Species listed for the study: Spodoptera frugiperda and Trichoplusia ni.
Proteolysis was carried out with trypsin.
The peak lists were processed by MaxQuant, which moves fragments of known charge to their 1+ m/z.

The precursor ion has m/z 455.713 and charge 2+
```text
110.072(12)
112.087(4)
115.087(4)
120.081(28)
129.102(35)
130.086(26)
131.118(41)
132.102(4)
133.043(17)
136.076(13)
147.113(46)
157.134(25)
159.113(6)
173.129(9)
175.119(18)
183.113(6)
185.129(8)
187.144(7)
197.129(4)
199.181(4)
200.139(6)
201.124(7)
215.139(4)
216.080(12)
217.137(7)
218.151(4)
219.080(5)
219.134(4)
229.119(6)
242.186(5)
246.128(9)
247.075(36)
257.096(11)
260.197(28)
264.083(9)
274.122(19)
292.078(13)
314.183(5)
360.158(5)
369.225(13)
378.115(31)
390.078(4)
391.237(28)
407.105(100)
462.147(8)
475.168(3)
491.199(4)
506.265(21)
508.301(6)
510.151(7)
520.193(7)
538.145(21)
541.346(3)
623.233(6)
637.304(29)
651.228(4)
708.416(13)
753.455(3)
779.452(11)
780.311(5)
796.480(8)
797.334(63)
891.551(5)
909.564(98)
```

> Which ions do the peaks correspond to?
ion	m/z
y1-H2O	129.102
y1-NH3	130.086
imm(C(cam))	133.043
y1	147.113
y2-H2O	242.186
a2	246.128
y2	260.197
b2	274.122
DML internal	360.158
MDM internal	378.115
y3	391.237
C[Carbamidomethyl]MD internal	407.105
MDML internal	491.199
y4	506.265
b4	520.193
C[Carbamidomethyl]MDM internal	538.145
a5	623.233
y5	637.304
b5	651.228
y6-NH3	780.311
y6	797.334

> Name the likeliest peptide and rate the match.
IC[Carbamidomethyl]MDMLK (almost certain)

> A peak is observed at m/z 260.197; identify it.
The signal at m/z 260.197 corresponds to y2, namely the last 2 residues (LK), charge 1+.

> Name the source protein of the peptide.
Ubiquitin-conjugating enzyme E2 T (LOC118277551, A0A2H1WVW4, Spodoptera frugiperda), residues 89 to 95; the same sequence is also encoded elsewhere (other genes: 1).